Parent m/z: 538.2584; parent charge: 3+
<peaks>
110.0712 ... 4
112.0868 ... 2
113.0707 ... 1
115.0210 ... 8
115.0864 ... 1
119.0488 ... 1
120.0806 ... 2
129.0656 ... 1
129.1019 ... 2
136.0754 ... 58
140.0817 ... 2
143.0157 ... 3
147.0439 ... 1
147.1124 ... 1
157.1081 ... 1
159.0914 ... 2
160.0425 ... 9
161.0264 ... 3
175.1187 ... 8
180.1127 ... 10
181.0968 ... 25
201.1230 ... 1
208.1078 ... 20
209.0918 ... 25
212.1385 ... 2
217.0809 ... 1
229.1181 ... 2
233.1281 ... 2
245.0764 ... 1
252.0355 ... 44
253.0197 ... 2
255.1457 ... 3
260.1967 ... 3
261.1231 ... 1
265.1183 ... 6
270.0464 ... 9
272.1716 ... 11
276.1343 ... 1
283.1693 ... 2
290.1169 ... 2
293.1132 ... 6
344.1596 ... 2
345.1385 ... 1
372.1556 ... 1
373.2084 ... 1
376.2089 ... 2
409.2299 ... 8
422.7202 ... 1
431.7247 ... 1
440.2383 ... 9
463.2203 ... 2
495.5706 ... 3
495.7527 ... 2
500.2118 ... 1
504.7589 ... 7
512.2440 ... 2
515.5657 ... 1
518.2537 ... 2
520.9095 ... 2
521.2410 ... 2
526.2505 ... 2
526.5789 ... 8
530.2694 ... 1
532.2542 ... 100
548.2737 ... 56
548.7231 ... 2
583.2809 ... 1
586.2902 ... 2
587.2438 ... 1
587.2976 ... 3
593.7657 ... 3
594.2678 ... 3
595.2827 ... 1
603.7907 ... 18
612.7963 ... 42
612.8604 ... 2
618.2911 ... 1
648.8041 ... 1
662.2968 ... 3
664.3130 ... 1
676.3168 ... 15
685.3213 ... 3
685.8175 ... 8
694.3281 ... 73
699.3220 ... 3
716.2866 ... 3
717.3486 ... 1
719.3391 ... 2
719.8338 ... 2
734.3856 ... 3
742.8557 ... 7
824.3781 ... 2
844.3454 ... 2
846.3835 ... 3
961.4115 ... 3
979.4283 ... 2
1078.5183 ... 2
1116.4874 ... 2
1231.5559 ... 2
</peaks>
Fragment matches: y1 +R (175.1187); y2 +P (272.1716); y3 +H (409.2299); y4^2 +R (283.1693); y5^2 +W (376.2089); y6^2 +Q (440.2383); y7^2 +E (504.7589); y8^2 +S (548.2737); y9^2 +E (612.7963); y10^2 +Y (694.3281); y10^3 (463.2203); y11^2 +P (742.8557); y11^3 (495.5706); b11^2 (719.8338); y1-H2O (157.1081); y2-NH3 (255.1457); y5-NH3 (734.3856); y6-NH3^2 (431.7247); y7-H2O^2 (495.7527); y8-NH3 (1078.5183); y9-H2O^2 (603.7907); y10-H2O^2 (685.3213); y10-NH3^2 (685.8175); b2-H2O (208.1078); b2-NH3 (209.0918); b3-NH3 (372.1556); b4-H2O (500.2118); b5-H2O (587.2438); b6-H2O (716.2866); b7-H2O (844.3454); b9-H2O^2 (593.7657); b10-H2O^2 (662.2968); precursor-H2O^3 (532.2542); int ES (217.0809); int PY-CO (233.1281); int PY (261.1231); int YE-CO (265.1183); int YE (293.1132); int SEQ (345.1385); imm. H (110.0712); imm. R-NH3 (112.0868); imm. Y (136.0754); imm. W (159.0914); b9-H2O^2 isotope (594.2678)
Plausible peptides: {"QPYESEQWRHPR": 0.99}
Modified residues: none; Precursor mass error: -0.5 ppm; Bonds covered: 11 of 11; Observed mass: 1611.753 Da; Order not fixed by the main ion series: none

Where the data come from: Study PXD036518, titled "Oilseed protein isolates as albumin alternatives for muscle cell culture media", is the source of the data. Experimental condition: organism: Brassica napus; material: rapeseed protein isolate; extract: alkaline extraction, acid precipitation, soluble at pH 7.2, ultrafiltration 3 kDa. Cleaved with trypsin. Instrument: Orbitrap Exploris 480 (fragmentation by HCD).